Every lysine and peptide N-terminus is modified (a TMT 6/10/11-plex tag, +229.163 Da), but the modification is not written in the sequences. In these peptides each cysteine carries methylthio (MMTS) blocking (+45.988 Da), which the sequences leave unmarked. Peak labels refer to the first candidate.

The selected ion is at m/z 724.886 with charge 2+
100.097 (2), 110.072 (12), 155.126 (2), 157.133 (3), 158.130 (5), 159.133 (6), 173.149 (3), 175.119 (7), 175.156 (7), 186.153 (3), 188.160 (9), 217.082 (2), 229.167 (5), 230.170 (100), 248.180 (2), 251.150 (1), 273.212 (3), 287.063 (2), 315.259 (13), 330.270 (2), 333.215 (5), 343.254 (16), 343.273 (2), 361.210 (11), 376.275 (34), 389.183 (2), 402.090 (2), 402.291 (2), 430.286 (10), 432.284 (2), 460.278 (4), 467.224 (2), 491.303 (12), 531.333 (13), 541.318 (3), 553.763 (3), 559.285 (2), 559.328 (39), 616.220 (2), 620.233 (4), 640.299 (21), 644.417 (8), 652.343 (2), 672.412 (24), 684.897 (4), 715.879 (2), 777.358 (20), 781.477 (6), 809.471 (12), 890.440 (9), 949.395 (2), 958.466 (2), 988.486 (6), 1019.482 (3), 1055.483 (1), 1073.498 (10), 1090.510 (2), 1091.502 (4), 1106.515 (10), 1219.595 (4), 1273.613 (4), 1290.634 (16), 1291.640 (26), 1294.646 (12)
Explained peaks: [(376.275, "y1 +K"), (491.303, "y2 +D"), (640.299, "y3 +C"), (777.358, "y4 +H"), (389.183, "y4++"), (890.440, "y5 +L"), (1019.482, "y6 +E"), (1106.515, "y7 +S"), (553.763, "y7++"), (343.254, "b1 +L"), (430.286, "b2 +S"), (559.328, "b3 +E"), (672.412, "b4 +L"), (809.471, "b5 +H"), (958.466, "b6 +C"), (1073.498, "b7 +D"), (541.318, "b3-H2O"), (1055.483, "b7-H2O"), (315.259, "a1"), (402.291, "a2"), (531.333, "a3"), (644.417, "a4"), (781.477, "a5"), (715.879, "precursor-H2O++"), (217.082, "int SE"), (251.150, "int LH"), (287.063, "int HC"), (402.090, "int HCD"), (467.224, "int SELH"), (110.072, "imm H"), (230.170, "intact tag")]
Possible peptides:
1. LSELHCDK - 99%
Calculated mass: 1447.7569 Da
Intensity explained: 70%
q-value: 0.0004
Measured neutral mass: 1447.757 Da

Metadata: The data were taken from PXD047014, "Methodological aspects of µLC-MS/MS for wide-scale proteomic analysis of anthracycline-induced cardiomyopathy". Sample from Oryctolagus cuniculus. LV myocardium lysed in SDC/urea, TCEP/MMTS, acetone precipitation, Lys-C/trypsin digestion, TMT 10-plex labelling and pooling, high-pH reversed-phase fractionation, microflow (HALO C18, 1 mm) or nanoflow LC on Q Exactive Plus, positive mode MS2. Recorded for this sample: strain: New Zealand White; material: left ventricular myocardium; tmt channels: daunorubicin-treated and saline control, 3 animals each. The sample was digested using trypsin. The method of fragmentation was HCD.